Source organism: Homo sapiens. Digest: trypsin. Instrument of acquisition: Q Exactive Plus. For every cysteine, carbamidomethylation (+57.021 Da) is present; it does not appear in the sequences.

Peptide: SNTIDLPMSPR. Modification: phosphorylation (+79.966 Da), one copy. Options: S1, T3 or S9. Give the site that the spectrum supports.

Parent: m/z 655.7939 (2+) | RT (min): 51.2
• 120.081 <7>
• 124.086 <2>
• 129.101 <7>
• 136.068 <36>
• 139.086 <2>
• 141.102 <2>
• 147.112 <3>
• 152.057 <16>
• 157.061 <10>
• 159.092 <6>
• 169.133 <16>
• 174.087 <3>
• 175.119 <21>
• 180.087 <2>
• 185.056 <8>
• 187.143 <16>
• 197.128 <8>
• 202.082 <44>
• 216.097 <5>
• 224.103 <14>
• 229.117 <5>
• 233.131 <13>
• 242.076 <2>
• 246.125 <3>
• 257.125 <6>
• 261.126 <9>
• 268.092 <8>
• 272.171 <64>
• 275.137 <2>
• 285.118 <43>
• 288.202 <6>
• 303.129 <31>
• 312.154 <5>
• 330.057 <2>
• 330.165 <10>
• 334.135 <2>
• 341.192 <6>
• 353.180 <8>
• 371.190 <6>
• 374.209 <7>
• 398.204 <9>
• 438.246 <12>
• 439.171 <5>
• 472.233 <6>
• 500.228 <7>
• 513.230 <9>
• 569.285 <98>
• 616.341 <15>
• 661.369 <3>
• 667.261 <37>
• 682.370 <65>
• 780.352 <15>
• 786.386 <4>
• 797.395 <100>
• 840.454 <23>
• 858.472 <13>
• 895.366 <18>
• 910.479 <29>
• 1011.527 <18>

Modified at S9: SNTIDLPMS[Phospho]PR. Modification at S9 explains b3+ at 303.129, y5+ at 667.261 and y7+ at 895.366; modification at T3 does not. Placement on S9 fits b2+ at 202.082, b3+ at 303.129 and y5+ at 667.261; placement on S1 does not.

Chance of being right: 99%
Annotation: 797.395: y7-H3PO4+; 569.285: y5-H3PO4+; 682.370: y6-H3PO4+; 272.171: y2+; 202.082: b2+; 285.118: b3-H2O+; 667.261: y5+; 303.129: b3+; 910.479: y8-H3PO4+; 175.119: y1+; 1011.527: y9-H3PO4+; 895.366: y7+; 780.352: y6+; 330.165: internal TID; 398.204: b4-H2O+; 513.230: b5-H2O+; 185.056: b2-NH3+; 341.192: y3-H3PO4+; 472.233: y4-H3PO4+; 312.154: internal TID-H2O; 229.117: internal ID; 439.171: y3+; 216.097: internal NT; 174.087: a2+; 275.137: a3+; 334.135: y5++